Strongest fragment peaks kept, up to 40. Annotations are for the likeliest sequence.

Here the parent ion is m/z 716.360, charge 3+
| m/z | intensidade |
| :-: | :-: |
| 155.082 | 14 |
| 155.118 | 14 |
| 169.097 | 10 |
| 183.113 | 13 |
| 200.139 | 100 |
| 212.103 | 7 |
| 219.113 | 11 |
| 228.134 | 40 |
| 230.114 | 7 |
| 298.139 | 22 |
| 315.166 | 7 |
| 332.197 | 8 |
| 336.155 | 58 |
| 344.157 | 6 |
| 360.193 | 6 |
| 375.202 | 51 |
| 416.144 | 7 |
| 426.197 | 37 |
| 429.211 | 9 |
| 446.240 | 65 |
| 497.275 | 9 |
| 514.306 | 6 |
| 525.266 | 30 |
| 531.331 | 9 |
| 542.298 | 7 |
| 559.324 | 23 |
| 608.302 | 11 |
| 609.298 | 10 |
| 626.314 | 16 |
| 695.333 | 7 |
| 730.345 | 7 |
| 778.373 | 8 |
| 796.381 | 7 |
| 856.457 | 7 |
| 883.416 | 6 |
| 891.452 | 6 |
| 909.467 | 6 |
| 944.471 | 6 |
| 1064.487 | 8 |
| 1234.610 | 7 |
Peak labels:
200.139: a2
446.240: b4
336.155: y3
375.202: b3
228.134: b2
426.197: internal PAEQ
525.266: internal PAEQV
559.324: b5
298.139: internal PAE
626.314: internal PAEQVT
155.082: internal PG
219.113: internal FA
169.097: internal PA
429.211: b4-17
531.331: a5
1064.487: y10
332.197: internal IFA
542.298: b5-17
230.114: internal TQ
856.457: b8
416.144: y4-17
212.103: internal TQ-18
Peptide call: NIFAIPAEQVTSTITQN[Ammonia-loss]PGY
Confidence: very low, 30%
Alternatives: none in contention
Measured neutral mass: 2146.058 Da

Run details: Sample organism: Segatella baroniae B14. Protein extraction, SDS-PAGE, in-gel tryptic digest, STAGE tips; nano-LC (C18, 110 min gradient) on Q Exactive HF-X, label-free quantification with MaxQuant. Proteins were subjected to digestion with trypsin. Fragmentation method: HCD.